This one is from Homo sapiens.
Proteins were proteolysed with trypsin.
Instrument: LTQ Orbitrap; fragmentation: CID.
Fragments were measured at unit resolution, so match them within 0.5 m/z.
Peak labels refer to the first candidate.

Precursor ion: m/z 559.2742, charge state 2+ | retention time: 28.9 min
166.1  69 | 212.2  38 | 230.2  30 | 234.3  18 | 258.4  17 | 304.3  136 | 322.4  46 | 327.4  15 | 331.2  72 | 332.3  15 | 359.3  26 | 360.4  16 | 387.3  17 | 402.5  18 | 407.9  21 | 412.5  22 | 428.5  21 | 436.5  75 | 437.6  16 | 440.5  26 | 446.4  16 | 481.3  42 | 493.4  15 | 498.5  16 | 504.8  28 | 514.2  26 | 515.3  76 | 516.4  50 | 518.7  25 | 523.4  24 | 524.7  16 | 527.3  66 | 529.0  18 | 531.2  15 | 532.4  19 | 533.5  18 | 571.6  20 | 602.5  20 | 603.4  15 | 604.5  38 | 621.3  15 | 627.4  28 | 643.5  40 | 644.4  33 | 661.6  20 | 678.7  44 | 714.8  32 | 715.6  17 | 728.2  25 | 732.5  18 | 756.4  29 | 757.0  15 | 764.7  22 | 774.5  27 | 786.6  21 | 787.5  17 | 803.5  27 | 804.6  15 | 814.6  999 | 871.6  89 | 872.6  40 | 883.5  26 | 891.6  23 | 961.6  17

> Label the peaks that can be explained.
304.3  b2
331.2  y3
359.3  y6²⁺
407.9  y7²⁺
481.3  y8²⁺
604.5  y5
814.6  y7

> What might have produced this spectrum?
[Carbamidomethyl]-VM[Oxidation]PIC[Carbamidomethyl]LPSK
Confidence in the match: 0.90

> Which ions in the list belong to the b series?
b2.

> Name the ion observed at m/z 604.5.
That's y5 at m/z 604.5, in other words the last 5 residues (CLPSK), charge 1+.